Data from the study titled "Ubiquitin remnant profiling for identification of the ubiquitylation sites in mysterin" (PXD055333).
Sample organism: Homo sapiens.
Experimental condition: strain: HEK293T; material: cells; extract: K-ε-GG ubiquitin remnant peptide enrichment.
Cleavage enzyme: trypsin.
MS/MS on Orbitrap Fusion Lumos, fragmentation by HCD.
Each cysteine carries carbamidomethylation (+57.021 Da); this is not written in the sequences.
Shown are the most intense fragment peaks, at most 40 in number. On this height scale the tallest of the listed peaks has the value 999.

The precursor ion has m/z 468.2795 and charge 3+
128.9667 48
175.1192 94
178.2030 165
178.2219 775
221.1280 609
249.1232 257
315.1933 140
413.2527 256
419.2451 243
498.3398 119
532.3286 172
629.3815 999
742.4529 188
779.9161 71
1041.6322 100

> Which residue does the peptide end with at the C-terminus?
That is arginine (R).

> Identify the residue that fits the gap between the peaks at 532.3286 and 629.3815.
The spacing of 97.0529 matches proline (P), whose residue mass is 97.0528.

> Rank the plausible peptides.
TFIGK[GG]IPIMLR 0.99

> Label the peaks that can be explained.
ion	m/z
y1	175.1192
a2	221.1280
b2	249.1232
y5++	315.1933
int IGK[GG]	413.2527
y3	419.2451
y4	532.3286
y5	629.3815
y8	1041.6322

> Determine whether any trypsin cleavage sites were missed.
None.

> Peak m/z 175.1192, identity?
The peak at m/z 175.1192 belongs to y1, i.e. the last residue (R), charge 1+.